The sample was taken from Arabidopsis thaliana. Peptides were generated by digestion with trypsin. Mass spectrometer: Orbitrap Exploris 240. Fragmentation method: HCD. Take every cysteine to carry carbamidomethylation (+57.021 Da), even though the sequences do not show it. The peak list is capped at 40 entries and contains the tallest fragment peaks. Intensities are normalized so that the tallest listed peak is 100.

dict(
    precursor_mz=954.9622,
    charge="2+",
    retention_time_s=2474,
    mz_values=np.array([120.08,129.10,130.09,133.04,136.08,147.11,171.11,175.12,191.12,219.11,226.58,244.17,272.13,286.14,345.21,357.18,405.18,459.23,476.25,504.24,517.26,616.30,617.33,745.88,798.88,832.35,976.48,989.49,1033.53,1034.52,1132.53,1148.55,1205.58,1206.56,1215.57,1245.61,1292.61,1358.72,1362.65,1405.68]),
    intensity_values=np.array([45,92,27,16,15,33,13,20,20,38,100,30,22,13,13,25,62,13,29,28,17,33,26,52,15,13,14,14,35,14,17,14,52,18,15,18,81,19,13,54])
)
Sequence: FAADVLSGGDTSTNVETPK
Certainty: 99%
Chemical formula: C81H129N21O32
Precursor mass error: -0.7 ppm
Matched intensity: 58%
Bond coverage: 10 of 18
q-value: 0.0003
Measured neutral mass: 1907.910 Da
Peak annotations: 147.11 y1, 244.17 y2, 345.21 y3, 976.48 y9, 1148.55 y11, 1205.58 y12, 1292.61 y13, 1405.68 y14, 219.11 b2, 405.18 b4, 504.24 b5, 617.33 b6, 129.10 y1-H2O, 130.09 y1-NH3, 191.12 a2, 476.25 a5, 286.14 internal ADV, 357.18 internal AADV, 120.08 immonium F